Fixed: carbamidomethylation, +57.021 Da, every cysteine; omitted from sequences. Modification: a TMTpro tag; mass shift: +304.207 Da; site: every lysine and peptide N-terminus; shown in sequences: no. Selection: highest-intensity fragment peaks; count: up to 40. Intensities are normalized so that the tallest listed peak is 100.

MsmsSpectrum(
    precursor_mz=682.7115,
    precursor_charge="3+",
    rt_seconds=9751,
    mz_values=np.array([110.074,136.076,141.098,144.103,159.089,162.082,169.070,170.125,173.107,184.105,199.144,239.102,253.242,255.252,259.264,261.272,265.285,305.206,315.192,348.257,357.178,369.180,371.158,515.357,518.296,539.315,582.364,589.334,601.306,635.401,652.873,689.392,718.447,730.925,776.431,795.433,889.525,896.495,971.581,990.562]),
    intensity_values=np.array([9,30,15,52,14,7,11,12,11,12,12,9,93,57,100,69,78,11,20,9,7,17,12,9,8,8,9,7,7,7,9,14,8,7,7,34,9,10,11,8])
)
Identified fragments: 136.076 Imm-Y, 348.257 a1, 518.296 y4, 539.315 b2, 582.364 a3, 589.334 y5, 795.433 b5
Peptide call: AYAANVYTTVVAELTR
Estimated confidence: 90%
PTMs: only the fixed ones
Elemental formula: C86[13C]7H149N21[15N]2O28
Calculated mass: 2045.1118 Da
Bonds covered: 4 of 15
Observed mass: 2045.113 Da

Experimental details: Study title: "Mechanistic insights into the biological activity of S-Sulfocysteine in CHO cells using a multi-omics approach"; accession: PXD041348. Sample organism: Cricetulus griseus. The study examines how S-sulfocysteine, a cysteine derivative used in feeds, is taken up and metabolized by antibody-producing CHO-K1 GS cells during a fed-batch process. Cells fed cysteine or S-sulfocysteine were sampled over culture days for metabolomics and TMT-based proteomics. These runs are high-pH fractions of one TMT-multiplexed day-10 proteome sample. Conditions of this sample: run type: fraction series; strain: CHO-K1 GS; material: cells; extract: tryptic peptides, high pH reversed-phase fraction; fraction: fraction 4. Enzymatic digestion was performed using trypsin. Acquired on timsTOF Pro.